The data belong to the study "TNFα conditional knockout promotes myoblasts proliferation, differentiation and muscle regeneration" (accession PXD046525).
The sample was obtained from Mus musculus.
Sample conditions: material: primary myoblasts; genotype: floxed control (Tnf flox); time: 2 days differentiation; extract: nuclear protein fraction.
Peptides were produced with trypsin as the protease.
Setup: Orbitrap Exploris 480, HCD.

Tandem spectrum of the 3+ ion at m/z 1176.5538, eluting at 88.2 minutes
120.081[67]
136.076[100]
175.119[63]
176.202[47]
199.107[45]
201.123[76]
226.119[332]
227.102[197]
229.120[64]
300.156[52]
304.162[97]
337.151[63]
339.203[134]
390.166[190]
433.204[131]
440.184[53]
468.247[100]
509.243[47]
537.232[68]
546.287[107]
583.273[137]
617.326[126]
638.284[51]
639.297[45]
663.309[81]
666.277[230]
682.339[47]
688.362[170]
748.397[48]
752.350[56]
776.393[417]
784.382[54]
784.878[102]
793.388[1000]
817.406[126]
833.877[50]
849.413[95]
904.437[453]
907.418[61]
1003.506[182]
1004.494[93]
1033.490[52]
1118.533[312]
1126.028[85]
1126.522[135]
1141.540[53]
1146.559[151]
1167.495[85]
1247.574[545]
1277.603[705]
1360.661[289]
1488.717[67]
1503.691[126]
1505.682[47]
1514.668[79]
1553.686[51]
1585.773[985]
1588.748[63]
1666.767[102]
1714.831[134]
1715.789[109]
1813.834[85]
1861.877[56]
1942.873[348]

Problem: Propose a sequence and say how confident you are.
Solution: DIAEPHIPC[Carbamidomethyl]LMPEYFEPQIEDVSEAALEER - 0.99

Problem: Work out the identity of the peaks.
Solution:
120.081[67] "immonium F"
136.076[100] "immonium Y"
175.119[63] "y1"
176.202[47] "?"
199.107[45] "int(EP-CO)"
201.123[76] "a2"
226.119[332] "int(PQ)"
227.102[197] "int(EP)"
229.120[64] "b2"
300.156[52] "b3"
304.162[97] "y2"
337.151[63] "?"
339.203[134] "int(PQI)"
390.166[190] "int(PEY)"
433.204[131] "y3"
440.184[53] "int(EYF)"
468.247[100] "int(EPQI)"
509.243[47] "?"
537.232[68] "int(PEYF)"
546.287[107] "y4"
583.273[137] "int(PQIED)"
617.326[126] "y5"
638.284[51] "?"
639.297[45] "?"
663.309[81] "b6"
666.277[230] "int(PEYFE)"
682.339[47] "int(PQIEDV)"
688.362[170] "y6"
748.397[48] "a7"
752.350[56] "b13 2+"
776.393[417] "b7"
784.382[54] "y14-H2O 2+"
784.878[102] "y14-NH3 2+"
793.388[1000] "y14 2+"
817.406[126] "y7"
833.877[50] "b14 2+"
849.413[95] "?"
904.437[453] "y8"
907.418[61] "b15 2+"
1003.506[182] "y9"
1004.494[93] "?"
1033.490[52] "?"
1118.533[312] "y10"
1126.028[85] "y19 2+"
1126.522[135] "y19 2+ isotope"
1141.540[53] "?"
1146.559[151] "b10"
1167.495[85] "?"
1247.574[545] "y11"
1277.603[705] "b11"
1360.661[289] "y12"
1488.717[67] "y13"
1503.691[126] "b13"
1505.682[47] "?"
1514.668[79] "?"
1553.686[51] "?"
1585.773[985] "y14"
1588.748[63] "?"
1666.767[102] "b14"
1714.831[134] "?"
1715.789[109] "?"
1813.834[85] "b15"
1861.877[56] "y16"
1942.873[348] "b16"

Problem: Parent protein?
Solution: Small ribosomal subunit protein mS39 (Ptcd3, Q14C51), residues 132 to 161.

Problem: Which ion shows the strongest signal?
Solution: The signal at m/z 793.388 is annotated y14 2+: the last 14 residues (PQIEDVSEAALEER), charge 2+.

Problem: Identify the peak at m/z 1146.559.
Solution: The signal at m/z 1146.559 corresponds to b10, namely the first 10 residues (DIAEPHIPCL), charge 1+.